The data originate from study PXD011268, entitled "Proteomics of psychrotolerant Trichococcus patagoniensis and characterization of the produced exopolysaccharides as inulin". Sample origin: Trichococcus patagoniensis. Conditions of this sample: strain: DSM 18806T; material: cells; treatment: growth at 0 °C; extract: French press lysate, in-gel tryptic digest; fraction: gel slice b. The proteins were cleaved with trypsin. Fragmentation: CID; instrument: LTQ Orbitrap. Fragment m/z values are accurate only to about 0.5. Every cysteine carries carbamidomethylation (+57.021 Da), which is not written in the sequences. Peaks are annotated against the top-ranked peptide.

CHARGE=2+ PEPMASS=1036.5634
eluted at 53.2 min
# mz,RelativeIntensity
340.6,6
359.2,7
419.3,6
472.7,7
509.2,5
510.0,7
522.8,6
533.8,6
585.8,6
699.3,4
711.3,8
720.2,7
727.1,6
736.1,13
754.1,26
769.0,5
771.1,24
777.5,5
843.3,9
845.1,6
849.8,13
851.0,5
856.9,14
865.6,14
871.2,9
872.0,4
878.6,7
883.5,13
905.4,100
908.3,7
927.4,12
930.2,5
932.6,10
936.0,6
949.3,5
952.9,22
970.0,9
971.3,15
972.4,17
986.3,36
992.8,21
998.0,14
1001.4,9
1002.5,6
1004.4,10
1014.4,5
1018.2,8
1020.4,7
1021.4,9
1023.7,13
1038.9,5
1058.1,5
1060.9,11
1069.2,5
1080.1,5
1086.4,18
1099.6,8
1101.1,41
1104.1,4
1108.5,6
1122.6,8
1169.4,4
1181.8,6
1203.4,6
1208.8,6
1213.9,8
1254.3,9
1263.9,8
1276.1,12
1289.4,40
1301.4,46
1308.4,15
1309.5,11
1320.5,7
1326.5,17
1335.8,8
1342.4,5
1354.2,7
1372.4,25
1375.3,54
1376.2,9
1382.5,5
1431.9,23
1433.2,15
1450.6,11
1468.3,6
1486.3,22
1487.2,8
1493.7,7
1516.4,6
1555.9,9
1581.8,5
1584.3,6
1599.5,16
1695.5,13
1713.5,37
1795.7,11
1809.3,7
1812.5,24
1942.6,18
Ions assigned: 871.2 = y8+; 986.3 = y9+ +D; 1101.1 = y10+ +D; 1301.4 = y12+ +SI; 1372.4 = y13+ +A; 1486.3 = y14+ +N; 1599.5 = y15+ +L; 856.9 = y16++ +I; 905.4 = y17++ +P; 585.8 = b5+; 771.1 = b7+ +NA; 971.3 = b9+ +SI; 1086.4 = b10+ +D; 1713.5 = b16+; 1812.5 = b17+ +V; 1468.3 = y14-H2O+; 754.1 = b7-NH3+; 1069.2 = b10-NH3+; 1254.3 = b12-H2O+; 1695.5 = b16-H2O+; 1487.2 = y14+ iso1
Interpretation: DFPILNASIDDAAQEIVLK
Assignment confidence: almost certain
Next best: n/a
Modified residues: none | Elemental formula: C93H150N22O31 | Precursor error: +13.8 ppm | Explained intensity: 40% | Backbone bonds with an ion: 11 of 18 | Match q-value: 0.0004 | Protein's organism: Trichococcus patagoniensis